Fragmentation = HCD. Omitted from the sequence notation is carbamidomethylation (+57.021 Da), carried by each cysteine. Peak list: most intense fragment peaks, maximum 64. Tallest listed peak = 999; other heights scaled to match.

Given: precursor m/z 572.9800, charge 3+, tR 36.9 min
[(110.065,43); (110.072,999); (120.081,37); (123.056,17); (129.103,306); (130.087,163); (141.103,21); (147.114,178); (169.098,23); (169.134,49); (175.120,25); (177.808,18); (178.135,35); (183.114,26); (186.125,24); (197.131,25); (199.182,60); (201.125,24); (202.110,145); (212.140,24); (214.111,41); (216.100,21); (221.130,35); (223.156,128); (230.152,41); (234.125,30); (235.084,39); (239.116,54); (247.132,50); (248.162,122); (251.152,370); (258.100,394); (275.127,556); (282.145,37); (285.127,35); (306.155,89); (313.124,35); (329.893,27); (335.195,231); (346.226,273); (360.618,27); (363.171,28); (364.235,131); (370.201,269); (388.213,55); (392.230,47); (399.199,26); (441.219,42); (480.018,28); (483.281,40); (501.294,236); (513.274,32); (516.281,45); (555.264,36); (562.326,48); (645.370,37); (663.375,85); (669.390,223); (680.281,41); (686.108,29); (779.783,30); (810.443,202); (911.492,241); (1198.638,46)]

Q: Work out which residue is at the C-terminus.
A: Lysine, written K.

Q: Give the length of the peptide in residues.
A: 15 amino acid residues.

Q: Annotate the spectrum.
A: y1 at 147.114; y2 at 248.162; y3 at 335.195; y5 at 562.326; y6 at 663.375; y7 at 810.443; y8 at 911.492; b2 at 275.127; b3 at 388.213; b4 at 501.294; b4 2+ at 251.152; b6 at 669.390; y1-H2O at 129.103; y1-NH3 at 130.087; y2-H2O at 230.152; y6-H2O at 645.370; y11-H2O at 1198.638; b3-H2O at 370.201; b4-H2O at 483.281; a2 at 247.132; int PA-CO at 141.103; int PA at 169.098; int IS-H2O at 183.114; int IS at 201.125; int TN at 216.100; int HT at 239.116; int FTN at 363.171; int HLI at 364.235; immonium H at 110.072; immonium F at 120.081

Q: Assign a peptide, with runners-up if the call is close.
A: HHLIPAHTFTNISTK
Probability: 0.99